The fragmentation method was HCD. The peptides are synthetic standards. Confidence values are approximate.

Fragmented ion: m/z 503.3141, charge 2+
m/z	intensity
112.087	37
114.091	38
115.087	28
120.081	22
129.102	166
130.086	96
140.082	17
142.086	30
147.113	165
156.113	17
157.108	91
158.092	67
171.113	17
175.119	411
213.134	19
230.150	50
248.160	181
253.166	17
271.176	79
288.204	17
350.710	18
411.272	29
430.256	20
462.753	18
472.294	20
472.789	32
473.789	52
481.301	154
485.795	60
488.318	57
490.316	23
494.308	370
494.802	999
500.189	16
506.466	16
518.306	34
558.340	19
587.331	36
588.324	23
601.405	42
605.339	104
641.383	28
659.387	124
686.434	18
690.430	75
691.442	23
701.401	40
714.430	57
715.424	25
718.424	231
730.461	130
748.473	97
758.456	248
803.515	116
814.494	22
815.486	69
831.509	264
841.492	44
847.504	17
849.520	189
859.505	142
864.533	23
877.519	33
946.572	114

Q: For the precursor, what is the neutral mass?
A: The calculation (m/z − 1.00728) × 2 returns 1004.614 Da.

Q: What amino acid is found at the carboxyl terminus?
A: That is arginine (R).

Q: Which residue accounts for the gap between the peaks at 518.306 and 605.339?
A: Peak-to-peak difference 87.033; matches serine (S), residue mass 87.032.

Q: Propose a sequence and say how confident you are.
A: RTFLSILR (prob. 99%)

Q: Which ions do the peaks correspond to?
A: 112.087 = imm R-NH3; 120.081 = imm F; 157.108 = y1-H2O; 158.092 = y1-NH3; 175.119 = y1; 271.176 = y2-NH3; 288.204 = y2; 350.710 = b6-H2O^2; 488.318 = y4; 490.316 = a4; 494.308 = precursor-H2O^2; 494.802 = precursor-NH3^2; 518.306 = b4; 587.331 = b5-H2O; 601.405 = y5; 605.339 = b5; 690.430 = a6; 701.401 = b6-NH3; 718.424 = b6; 730.461 = y6-H2O; 748.473 = y6; 803.515 = a7; 831.509 = b7; 849.520 = y7

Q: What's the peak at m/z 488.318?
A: m/z: 488.318 | Ion: y4 | Description: the last 4 residues (SILR), charge 1+

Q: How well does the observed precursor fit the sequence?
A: The m/z calculates to 503.3138, so the error is +0.5 ppm.

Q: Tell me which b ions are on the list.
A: b4, b5, b6 and b7.